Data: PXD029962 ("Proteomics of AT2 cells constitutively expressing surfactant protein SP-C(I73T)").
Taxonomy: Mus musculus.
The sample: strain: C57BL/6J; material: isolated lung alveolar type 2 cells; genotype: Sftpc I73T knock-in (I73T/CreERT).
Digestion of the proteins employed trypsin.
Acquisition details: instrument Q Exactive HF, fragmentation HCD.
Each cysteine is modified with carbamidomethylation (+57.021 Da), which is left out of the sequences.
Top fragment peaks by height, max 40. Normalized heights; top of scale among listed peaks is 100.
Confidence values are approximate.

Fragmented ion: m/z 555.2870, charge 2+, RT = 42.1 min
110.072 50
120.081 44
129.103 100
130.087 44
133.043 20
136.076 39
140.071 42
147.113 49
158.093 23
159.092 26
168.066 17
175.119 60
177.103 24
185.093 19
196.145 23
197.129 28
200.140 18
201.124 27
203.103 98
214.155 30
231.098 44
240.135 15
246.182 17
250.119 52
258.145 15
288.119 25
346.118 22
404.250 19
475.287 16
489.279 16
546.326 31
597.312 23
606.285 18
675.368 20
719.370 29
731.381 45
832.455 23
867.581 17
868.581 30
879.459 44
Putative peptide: KFDEWKEK
Match confidence: probable
Formula: C52H76N12O15; Mass error: +3.7 ppm; Matched intensity: 25%; Bond coverage: 3 of 7; Protein: Cilium assembly protein DZIP1L (Dzip1l, Q499E4); Location: 250-257; Taxon: Mus musculus; Neutral mass: 1108.559 Da; Residues the ladder does not order: K1-D3, E4-W5, K6-E7
Peak labels: 120.08 -> immonium F; 129.10 -> y(1)-H2O; 130.09 -> y(1)-NH3; 147.11 -> y(1); 159.09 -> immonium W; 258.15 -> y(2)-H2O; 404.25 -> y(3); 719.37 -> y(5)